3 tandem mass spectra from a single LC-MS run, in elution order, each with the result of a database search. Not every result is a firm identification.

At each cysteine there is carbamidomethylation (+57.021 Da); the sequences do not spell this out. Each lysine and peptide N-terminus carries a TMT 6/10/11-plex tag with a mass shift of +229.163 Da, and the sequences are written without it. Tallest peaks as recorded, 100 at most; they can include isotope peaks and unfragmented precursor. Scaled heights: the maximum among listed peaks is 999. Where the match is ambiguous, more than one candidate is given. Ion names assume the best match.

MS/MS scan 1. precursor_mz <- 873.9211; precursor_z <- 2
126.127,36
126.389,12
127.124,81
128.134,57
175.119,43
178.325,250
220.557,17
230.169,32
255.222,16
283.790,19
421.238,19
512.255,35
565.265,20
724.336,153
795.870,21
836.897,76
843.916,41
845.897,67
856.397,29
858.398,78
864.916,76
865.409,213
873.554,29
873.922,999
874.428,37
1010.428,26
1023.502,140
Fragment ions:
ion	m/z
y1	175.119
y4	512.255
y6	724.336
b6	1023.502
prec-H2O²⁺	864.916
prec-NH3²⁺	865.409
prec²⁺	873.922
cleaved tag	230.169
tag reporter	126.127
tag reporter	127.124
tag reporter	128.134
prec²⁺ M+1	874.428
Sequence: M[+15.9949]WALFEDPYSSR
Posterior probability: 70%
Close rivals: M[+15.9949]WALFEPDYSSR (20%)
The peaks leave doubt about the order of one residue pair.

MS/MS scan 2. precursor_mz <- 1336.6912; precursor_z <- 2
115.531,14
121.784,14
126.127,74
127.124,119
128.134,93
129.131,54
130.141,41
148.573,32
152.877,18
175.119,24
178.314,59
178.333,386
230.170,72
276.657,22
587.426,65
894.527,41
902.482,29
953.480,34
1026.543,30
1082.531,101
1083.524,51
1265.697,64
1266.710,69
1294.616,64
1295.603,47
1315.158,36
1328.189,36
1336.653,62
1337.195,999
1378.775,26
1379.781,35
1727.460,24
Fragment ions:
ion	m/z
y1	175.119
y8	953.480
y9	1082.531
y11	1294.616
b1	587.426
b3	894.527
b6	1265.697
b7	1378.775
prec-NH3²⁺	1328.189
cleaved tag	230.170
tag reporter	126.127
tag reporter	127.124
tag reporter	128.134
tag reporter	129.131
tag reporter	130.141
b6 M+1	1266.710
b7 M+1	1379.781
Sequence: KCFIEEIPDETMVIGNYR
Posterior probability: 90%
Modified residues: only the fixed ones
Molecular formula: C113[13C]8H192N26[15N]2O35S2
Theoretical neutral mass: 2671.3755 Da
Error: -2.9 ppm
Matched intensity: 36%

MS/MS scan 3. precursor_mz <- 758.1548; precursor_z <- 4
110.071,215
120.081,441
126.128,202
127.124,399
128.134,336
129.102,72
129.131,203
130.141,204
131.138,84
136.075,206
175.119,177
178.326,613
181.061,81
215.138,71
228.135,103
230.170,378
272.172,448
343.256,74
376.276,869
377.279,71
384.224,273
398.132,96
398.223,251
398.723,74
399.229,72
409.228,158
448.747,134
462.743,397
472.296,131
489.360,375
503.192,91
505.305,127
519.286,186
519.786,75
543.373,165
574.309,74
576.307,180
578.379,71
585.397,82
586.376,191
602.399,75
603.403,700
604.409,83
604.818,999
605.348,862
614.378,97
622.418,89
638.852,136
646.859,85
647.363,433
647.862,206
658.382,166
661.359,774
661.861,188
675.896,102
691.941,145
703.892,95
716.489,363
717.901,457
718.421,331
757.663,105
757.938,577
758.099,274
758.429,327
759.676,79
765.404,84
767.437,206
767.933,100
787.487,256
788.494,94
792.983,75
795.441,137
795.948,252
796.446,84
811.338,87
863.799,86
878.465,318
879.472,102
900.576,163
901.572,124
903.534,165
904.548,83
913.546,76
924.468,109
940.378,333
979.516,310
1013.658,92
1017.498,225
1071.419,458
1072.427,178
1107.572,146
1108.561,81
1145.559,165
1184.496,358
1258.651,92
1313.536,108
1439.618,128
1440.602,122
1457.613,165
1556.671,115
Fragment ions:
ion	m/z
y1	175.119
y2	272.172
y3	409.228
y5	605.348
y7	878.465
y8	979.516
y9	1107.572
b2	472.296
b3	658.382
b4	795.441
b4²⁺	398.223
b5	924.468
b5²⁺	462.743
b6²⁺	519.286
b7²⁺	576.307
b8²⁺	604.818
b9²⁺	661.359
b10²⁺	717.901
b11²⁺	767.437
b12²⁺	795.948
IN internal	228.135
Imm-H	110.071
Imm-F	120.081
cleaved tag	230.170
tag reporter	126.128
tag reporter	127.124
tag reporter	128.134
tag reporter	129.131
tag reporter	130.141
tag reporter	131.138
b4²⁺ M+1	398.723
b4²⁺ M+2	399.229
b6²⁺ M+1	519.786
b9²⁺ M+1	661.861
b11²⁺ M+1	767.933
b12²⁺ M+1	796.446
y7 M+1	879.472
Sequence: ELWHEINGLLVGFGQQTCLPVHPR
Posterior probability: 99%
Modified residues: only the fixed ones
Molecular formula: C135[13C]4H214N37[15N]O36S
Theoretical neutral mass: 3028.5908 Da
Error: -0.2 ppm
Matched intensity: 45%

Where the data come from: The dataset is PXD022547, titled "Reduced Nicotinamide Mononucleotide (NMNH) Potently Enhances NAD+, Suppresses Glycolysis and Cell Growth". Species sampled: Homo sapiens. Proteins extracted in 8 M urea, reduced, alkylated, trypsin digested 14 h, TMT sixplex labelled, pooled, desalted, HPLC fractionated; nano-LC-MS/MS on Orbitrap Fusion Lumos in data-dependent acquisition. The sample: material: cultured cells. The enzyme used for digestion was trypsin. The instrument in this experiment was Orbitrap Fusion Lumos; ions were fragmented by HCD.